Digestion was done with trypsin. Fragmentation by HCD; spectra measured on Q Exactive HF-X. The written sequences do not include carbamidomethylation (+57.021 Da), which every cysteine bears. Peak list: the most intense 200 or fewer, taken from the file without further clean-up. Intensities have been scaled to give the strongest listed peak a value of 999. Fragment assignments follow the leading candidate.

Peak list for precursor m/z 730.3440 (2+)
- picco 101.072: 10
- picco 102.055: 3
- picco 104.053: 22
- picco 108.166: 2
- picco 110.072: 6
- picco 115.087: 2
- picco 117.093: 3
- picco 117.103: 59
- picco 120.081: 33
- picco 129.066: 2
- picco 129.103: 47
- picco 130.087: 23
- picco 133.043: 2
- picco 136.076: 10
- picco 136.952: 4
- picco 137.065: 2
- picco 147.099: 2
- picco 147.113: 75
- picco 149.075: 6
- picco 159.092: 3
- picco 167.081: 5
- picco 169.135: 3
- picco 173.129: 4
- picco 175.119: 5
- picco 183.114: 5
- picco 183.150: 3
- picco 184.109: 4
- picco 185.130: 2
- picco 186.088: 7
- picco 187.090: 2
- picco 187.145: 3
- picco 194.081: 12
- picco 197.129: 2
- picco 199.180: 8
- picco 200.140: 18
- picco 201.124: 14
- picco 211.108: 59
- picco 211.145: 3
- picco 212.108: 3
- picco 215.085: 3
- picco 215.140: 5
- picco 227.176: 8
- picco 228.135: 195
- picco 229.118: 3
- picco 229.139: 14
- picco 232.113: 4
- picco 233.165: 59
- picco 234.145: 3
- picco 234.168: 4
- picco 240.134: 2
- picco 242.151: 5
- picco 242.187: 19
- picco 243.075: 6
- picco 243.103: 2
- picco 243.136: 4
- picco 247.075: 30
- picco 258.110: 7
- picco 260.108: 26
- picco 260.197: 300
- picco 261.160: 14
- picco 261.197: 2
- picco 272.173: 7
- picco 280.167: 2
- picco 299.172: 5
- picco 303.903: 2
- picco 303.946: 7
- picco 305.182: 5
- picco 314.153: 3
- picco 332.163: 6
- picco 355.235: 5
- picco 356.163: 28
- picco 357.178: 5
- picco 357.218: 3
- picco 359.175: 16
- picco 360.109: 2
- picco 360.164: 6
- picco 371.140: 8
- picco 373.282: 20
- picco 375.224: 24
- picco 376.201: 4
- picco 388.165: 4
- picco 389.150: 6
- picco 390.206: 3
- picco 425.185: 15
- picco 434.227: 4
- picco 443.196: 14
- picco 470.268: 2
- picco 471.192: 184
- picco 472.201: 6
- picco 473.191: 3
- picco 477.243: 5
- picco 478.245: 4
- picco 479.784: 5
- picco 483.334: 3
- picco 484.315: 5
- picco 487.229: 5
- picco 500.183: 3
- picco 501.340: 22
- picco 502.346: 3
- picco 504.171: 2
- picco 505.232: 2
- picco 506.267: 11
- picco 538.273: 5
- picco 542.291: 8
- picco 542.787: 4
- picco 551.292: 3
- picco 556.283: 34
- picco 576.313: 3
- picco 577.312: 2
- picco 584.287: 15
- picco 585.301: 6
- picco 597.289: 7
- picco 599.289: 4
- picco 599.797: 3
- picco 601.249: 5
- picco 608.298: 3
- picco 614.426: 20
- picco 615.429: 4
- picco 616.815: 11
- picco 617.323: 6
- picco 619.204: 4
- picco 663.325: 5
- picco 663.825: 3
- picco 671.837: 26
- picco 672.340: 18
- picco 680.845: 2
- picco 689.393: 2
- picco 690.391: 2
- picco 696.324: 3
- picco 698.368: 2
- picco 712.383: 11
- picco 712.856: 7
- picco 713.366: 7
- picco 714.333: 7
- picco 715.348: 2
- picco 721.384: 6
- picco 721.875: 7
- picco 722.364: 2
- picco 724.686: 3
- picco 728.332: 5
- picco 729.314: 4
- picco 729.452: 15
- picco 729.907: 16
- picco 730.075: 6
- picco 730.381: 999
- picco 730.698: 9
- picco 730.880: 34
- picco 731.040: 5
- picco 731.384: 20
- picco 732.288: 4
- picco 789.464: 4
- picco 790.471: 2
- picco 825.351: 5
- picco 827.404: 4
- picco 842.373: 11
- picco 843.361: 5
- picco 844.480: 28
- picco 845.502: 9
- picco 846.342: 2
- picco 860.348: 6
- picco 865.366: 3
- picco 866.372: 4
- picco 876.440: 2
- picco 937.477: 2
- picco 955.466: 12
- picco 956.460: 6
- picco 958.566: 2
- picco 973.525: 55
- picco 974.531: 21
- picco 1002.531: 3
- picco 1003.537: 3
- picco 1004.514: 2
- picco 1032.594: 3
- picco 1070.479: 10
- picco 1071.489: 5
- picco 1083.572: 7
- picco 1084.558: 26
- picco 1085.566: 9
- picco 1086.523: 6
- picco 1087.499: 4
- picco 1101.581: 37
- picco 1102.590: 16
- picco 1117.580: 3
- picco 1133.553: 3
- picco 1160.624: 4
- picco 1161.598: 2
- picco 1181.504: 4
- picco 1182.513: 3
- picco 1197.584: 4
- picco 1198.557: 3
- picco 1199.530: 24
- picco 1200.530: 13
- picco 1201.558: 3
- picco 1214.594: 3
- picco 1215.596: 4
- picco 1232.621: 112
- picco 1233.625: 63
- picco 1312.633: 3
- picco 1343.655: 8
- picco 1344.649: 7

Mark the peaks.
102.055  imm. E
104.053  imm. M
120.081  imm. F
129.103  y1-H2O
130.087  y1-NH3
136.076  imm. Y
147.113  y1
233.165  a2
234.145  y2
234.168  a2+i
261.160  b2
305.182  y3
390.206  b3
434.227  y4
505.232  b4
597.289  y5
728.332  y6
825.351  y7-NH3
842.373  y7
955.466  y8
1070.479  y9
1071.489  y9+i
1199.530  y10
1200.530  y10+i

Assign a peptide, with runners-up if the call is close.
FIEDLNMYEASK [99%]
Likely interfering peptide: VQMQEDDIQLLK (2+), giving b2 228.135, y2 260.197, b3 359.175, y3 373.282, y4 501.340, y5 614.426, y6 729.452, y7 844.480, y8 973.525, y9 1101.581, y10 1232.621